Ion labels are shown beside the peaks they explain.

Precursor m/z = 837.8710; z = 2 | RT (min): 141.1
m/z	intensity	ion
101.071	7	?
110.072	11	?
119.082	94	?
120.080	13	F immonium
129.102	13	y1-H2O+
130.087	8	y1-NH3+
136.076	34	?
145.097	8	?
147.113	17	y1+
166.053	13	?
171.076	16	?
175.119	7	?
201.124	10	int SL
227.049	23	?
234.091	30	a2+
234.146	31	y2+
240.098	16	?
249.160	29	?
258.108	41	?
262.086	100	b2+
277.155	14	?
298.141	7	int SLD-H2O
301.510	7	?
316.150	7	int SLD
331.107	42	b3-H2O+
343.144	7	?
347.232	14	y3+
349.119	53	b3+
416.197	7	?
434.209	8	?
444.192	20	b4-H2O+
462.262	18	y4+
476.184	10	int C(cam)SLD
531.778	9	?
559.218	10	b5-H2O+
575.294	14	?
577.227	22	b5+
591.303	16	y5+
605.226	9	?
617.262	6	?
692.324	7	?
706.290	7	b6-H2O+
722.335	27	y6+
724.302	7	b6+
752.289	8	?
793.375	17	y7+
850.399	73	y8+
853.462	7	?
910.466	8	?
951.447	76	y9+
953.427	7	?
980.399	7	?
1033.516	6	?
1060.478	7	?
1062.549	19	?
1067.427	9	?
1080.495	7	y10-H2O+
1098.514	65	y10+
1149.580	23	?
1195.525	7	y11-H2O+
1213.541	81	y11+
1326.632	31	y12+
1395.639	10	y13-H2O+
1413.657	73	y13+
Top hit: TC(cam)SLDFTGAMEDISK - 99%
Error: -0.1 ppm
Intensity explained: 65%
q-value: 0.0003
From protein: Aspartate aminotransferase, mitochondrial (GOT2, P00508)
Protein positions: 179-193
Taxon: Gallus gallus
Residues the ladder does not order: T1-C2

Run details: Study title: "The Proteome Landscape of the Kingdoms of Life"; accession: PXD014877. The sample was digested using trypsin. Mass spectrometer: Q Exactive. Fragmentation method: HCD.